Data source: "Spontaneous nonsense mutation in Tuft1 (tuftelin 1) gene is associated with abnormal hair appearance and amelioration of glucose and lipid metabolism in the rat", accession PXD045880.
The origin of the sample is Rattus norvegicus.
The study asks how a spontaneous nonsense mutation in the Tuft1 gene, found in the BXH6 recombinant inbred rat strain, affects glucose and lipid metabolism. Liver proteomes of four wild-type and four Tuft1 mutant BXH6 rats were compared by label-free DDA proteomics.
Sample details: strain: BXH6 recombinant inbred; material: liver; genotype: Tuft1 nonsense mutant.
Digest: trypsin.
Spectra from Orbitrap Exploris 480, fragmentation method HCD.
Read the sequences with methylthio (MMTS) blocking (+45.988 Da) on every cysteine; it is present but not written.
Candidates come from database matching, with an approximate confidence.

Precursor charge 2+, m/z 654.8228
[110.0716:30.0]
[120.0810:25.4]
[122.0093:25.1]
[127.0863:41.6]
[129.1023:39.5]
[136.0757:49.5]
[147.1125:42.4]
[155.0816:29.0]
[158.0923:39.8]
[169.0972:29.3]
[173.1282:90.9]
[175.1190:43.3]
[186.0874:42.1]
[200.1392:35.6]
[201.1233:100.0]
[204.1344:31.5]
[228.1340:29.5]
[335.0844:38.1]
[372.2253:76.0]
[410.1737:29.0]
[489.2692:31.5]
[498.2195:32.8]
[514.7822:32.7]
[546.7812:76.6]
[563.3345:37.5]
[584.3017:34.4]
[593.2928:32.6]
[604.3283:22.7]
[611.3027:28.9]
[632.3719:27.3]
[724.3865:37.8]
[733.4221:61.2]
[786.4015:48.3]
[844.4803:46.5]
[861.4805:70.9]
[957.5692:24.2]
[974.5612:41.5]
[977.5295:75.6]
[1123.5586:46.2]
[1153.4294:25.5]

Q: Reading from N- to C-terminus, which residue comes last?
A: Arginine (R).

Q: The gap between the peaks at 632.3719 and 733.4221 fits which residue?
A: Here the gap is 101.0502, a match for threonine (T) with its residue mass of 101.0477.

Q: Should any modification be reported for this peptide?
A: No.

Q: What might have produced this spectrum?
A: NACLQTSSLAVR
Probability correct: 99%

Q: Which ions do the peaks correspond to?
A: 175.1190 [y1+ +R], 632.3719 [y6+], 733.4221 [y7+ +T], 861.4805 [y8+ +Q], 974.5612 [y9+ +L], 1123.5586 [y10+ +C], 186.0874 [b2+ +NA], 335.0844 [b3+ +C], 158.0923 [a2+]